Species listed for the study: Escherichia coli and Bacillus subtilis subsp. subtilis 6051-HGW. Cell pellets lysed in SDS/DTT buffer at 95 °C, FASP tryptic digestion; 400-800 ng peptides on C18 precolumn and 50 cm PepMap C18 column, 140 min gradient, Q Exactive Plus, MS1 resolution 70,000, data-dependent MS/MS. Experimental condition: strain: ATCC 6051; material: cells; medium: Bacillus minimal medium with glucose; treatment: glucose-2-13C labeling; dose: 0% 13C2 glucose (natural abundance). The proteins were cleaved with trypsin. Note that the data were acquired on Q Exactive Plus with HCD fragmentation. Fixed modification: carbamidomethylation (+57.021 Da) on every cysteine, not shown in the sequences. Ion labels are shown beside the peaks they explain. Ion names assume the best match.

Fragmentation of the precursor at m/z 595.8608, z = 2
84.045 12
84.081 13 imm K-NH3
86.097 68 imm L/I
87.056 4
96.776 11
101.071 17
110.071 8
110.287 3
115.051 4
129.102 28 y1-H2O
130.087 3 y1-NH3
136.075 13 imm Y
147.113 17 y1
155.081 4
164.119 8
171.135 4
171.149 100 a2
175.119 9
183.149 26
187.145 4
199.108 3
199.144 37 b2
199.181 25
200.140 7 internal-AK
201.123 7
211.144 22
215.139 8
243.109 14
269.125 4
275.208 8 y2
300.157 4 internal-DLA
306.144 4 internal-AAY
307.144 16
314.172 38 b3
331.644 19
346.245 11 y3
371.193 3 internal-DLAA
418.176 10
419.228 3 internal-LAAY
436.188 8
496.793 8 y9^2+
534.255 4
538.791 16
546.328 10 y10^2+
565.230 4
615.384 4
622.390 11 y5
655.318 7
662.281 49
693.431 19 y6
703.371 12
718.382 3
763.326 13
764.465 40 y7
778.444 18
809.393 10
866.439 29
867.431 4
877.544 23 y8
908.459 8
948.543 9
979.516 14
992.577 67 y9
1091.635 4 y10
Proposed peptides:
1. VVDLAAYIAKK (99%)
Modifications: none; Monoisotopic mass: 1189.7071 Da; Error: -0.0 ppm; Bond coverage: 9 of 10; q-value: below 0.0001; Organism: Bacillus subtilis; Observed mass: 1189.707 Da; Order not shown by the fragments: Y7-I8